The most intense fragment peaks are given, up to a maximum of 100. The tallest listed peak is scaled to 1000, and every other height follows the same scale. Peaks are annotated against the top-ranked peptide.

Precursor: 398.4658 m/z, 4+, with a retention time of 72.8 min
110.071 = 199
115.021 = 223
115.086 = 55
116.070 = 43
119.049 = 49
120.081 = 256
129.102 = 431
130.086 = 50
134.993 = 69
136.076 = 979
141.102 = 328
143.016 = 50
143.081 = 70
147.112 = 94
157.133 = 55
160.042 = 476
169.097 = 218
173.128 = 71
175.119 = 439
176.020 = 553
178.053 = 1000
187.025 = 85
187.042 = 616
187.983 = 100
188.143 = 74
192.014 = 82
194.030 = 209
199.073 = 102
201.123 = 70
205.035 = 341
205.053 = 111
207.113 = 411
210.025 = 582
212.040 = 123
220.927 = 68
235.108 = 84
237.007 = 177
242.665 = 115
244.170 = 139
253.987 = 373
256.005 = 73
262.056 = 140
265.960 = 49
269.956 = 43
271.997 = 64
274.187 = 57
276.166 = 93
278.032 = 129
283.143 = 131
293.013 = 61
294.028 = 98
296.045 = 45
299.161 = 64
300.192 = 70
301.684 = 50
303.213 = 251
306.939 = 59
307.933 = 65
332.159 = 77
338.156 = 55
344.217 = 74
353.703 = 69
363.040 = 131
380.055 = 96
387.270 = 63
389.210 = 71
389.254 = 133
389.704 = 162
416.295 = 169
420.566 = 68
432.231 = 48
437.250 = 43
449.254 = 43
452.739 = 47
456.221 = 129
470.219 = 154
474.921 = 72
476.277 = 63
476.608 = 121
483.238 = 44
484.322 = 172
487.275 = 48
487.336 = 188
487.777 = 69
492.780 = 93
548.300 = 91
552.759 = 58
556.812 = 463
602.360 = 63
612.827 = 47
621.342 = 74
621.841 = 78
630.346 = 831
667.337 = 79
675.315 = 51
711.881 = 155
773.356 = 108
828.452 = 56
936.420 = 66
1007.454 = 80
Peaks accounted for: 120.08 (imm. F), 136.08 (imm. Y), 141.10 (a2), 169.10 (b2), 175.12 (y1), 244.17 (y4 2+), 301.68 (y5 2+), 303.21 (y2), 332.16 (b3), 416.30 (y3), 420.57 (y10 3+), 474.92 (y11 3+), 487.34 (y4), 492.78 (y8 2+), 548.30 (y9-NH3 2+), 552.76 (b9 2+), 556.81 (y9 2+), 602.36 (y5), 621.34 (y10-H2O 2+), 621.84 (y10-H2O 2+ M+1), 630.35 (y10 2+), 711.88 (y11 2+), 828.45 (y7)
Shortlist: {"PAYFQRPEN(+0.98)ALKR": 0.99}
Mods: deamidation on N9
Molecular formula: C72H111N21O20
Error: +1.7 ppm
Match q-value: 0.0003

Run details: Organisms in this study: Homo sapiens and Mus musculus. The enzyme used for digestion was trypsin. Data acquired on Q Exactive.